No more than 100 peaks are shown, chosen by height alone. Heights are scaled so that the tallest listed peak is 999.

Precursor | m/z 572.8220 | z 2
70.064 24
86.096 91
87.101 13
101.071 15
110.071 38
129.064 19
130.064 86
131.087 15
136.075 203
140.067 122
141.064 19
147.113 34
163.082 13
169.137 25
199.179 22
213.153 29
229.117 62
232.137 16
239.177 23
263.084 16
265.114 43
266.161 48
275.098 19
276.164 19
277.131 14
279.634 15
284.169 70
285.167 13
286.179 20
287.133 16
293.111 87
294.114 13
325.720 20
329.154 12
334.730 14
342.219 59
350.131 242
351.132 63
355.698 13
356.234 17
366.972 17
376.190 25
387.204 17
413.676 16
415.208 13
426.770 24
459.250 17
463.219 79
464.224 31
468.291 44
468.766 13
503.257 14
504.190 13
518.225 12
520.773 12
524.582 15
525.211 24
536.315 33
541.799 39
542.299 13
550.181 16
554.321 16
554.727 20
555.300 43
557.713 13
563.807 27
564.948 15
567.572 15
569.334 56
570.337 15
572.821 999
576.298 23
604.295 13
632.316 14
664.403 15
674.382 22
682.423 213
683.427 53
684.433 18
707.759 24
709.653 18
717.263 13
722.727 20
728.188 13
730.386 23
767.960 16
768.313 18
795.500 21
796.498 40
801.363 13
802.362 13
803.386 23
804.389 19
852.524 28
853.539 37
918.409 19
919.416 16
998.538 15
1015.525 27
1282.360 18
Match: [Formyl]-TYGILTAIHK [80%]; alternatively T[Formyl]YGILTAIHK [5%]
Protein: A-type ATP synthase subunit A (atpA, I3R1D1) | Residues: 522-531 | Organism: Haloferax mediterranei | Neutral mass: 1143.629 Da
Fragment matches for the first candidate: immonium L/I (86.096); immonium L/I M+1 (87.101); immonium H (110.071); immonium Y (136.075); y1 (147.113); a2 (265.114); y2-H2O (266.161); b2-H2O (275.098); y5-H2O++ (276.164); y2 (284.169); y5++ (285.167); b2 (293.111); b2 M+1 (294.114); b3 (350.131); b3 M+1 (351.132); y8++ (426.770); b4 (463.219); b4 M+1 (464.224); y4 (468.291); parent-H2O++ (563.807); y5 (569.334); y5 M+1 (570.337); parent++ (572.821); b5 (576.298); y6-H2O (664.403); y6 (682.423); y6 M+1 (683.427); y6 M+2 (684.433); b7-H2O (730.386); y7 (795.500); y8 (852.524); b9 (998.538)

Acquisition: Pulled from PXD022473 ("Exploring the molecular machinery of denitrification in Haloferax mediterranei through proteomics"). The biological source of the sample is Haloferax mediterranei ATCC 33500. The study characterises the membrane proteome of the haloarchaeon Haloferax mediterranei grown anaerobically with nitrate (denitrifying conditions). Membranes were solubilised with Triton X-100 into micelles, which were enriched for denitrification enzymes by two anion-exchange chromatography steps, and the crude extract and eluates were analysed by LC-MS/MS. Conditions of this sample: strain: R-4 (ATCC 33500); material: membrane fraction (detergent micelles); genotype: wild type; treatment: anaerobic with 50 mM nitrate (denitrifying); time: 6 days anaerobic incubation; medium: 20% salt water with 0.5% yeast extract; extract: Triton X-100 solubilised membrane proteins; method: reversed-phase peptide LC, positive ESI QTOF, Auto MS/MS. Protease used: trypsin. Fragmentation was carried out by CID.